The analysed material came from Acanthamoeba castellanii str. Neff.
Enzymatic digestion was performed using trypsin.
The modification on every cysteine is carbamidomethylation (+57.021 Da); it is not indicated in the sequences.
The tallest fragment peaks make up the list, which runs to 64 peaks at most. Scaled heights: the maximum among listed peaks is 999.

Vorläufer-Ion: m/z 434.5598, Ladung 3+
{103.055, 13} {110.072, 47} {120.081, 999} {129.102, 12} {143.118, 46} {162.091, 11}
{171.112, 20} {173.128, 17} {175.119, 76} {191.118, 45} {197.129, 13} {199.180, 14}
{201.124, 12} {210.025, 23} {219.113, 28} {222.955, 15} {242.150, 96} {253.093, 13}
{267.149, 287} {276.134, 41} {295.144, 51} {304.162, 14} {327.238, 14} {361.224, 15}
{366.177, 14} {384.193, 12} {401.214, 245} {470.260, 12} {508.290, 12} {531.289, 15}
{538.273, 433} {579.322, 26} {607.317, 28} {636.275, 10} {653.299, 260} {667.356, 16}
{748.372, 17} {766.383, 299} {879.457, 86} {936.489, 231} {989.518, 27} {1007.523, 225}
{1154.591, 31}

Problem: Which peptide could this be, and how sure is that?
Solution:
- FFAGLLDHPER (99%)

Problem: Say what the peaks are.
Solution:
mz,ion
110.072,imm. H
120.081,imm. F
143.118,int. GL-CO
171.112,int. GL
175.119,y1
191.118,int. FA-CO
219.113,int. FA
242.150,int. AGL
253.093,int. DH
267.149,a2
276.134,int. FAG
295.144,b2
304.162,y2
366.177,b3
401.214,y3
538.273,y4
636.275,y5-NH3
653.299,y5
748.372,y6-H2O
766.383,y6
936.489,y8
989.518,y9-H2O
1007.523,y9
1154.591,y10

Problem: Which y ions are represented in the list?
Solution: y1, y2, y3, y4, y5, y6, y8, y9 and y10.

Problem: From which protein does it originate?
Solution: HAM1-like N-terminal domain-containing protein (ACA1_157970, L8H976), residues 452 to 462.

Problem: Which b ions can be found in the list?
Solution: b2 and b3.